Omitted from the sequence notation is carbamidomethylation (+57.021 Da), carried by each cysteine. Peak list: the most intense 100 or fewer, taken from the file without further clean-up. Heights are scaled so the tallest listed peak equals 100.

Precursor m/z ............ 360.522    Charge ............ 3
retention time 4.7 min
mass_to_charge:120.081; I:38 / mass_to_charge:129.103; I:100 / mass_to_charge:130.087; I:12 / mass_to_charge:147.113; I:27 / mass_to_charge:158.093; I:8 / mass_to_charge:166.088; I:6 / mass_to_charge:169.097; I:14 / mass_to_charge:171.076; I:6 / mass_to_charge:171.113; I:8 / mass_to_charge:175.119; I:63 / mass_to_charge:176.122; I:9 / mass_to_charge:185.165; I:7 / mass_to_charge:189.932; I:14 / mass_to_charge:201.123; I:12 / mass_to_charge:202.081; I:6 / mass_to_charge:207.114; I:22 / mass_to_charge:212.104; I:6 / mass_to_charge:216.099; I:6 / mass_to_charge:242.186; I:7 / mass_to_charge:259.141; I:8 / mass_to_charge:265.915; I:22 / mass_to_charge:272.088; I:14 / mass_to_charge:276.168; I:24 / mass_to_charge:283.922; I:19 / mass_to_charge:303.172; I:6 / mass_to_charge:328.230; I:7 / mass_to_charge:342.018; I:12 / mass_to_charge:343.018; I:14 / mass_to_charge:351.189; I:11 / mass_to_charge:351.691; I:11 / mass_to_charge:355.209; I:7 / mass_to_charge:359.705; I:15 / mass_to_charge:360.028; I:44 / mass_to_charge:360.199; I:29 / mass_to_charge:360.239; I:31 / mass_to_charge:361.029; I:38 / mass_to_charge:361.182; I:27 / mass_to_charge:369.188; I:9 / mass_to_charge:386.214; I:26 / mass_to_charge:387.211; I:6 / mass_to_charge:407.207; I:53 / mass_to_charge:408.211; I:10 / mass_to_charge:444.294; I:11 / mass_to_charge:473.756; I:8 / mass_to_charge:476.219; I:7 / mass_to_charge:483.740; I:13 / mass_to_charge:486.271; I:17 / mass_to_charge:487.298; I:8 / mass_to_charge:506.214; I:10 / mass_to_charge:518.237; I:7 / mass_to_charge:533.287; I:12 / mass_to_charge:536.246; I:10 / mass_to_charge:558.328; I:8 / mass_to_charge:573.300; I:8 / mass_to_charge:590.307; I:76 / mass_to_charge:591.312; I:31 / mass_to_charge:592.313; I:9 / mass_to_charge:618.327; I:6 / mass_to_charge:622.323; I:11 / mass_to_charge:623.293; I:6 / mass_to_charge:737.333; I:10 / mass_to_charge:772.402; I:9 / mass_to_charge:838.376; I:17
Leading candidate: IKTNSEMTR
Confidence: very high
Modified residues: none
Molecular formula: C43H78N14O16S
Calculated monoisotopic mass: 1078.5441 Da
Intensity explained: 22%
Bonds covered: 8 of 8
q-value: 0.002
Precursor neutral mass: 1078.544 Da
Residues the ladder does not order: none
Ion assignments: 175.119 y_1 | 276.168 y_2 | 407.207 y_3 | 536.246 y_4 | 623.293 y_5 | 737.333 y_6 | 838.376 y_7 | 483.740 y_8²⁺ | 242.186 b_2 | 158.093 y_1-NH3 | 259.141 y_2-NH3 | 518.237 y_4-H2O | 176.122 y_1 M+1 | 408.211 y_3 M+1

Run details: Digestion protease: trypsin. Data acquired on Q Exactive HF.